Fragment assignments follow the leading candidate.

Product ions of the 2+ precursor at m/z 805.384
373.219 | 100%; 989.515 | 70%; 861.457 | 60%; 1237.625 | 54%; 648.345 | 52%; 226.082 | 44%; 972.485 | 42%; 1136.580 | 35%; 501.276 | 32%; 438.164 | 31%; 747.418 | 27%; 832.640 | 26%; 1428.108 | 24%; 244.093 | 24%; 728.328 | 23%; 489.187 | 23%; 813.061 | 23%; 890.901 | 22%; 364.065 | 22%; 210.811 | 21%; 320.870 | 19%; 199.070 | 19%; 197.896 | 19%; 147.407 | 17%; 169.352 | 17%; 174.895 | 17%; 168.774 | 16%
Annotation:
373.219 → y(3)
989.515 → y(8)
861.457 → y(7)
1237.625 → y(10)
648.345 → y(5)
226.082 → b(2)-H2O
972.485 → y(8)-NH3
1136.580 → y(9)
501.276 → y(4)
747.418 → y(6)
244.093 → b(2)
Shortlist:
1. ENETFQNVFQPTR, near certain
Mods: none
Formula: C70H104N20O24
Cleavages seen: 9 of 12
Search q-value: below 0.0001
Protein match: tRNA (guanine-N(7)-)-methyltransferase (trmB, A5FKA8)
Measured neutral mass: 1608.753 Da

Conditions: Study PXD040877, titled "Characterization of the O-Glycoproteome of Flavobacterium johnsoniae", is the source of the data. The sample under study is from Flavobacterium johnsoniae UW101. Sample conditions: strain: UW101; extract: SDS-PAGE gel bands, trypsin digest. Proteolysis was carried out with trypsin. Instrument = Orbitrap Fusion Lumos.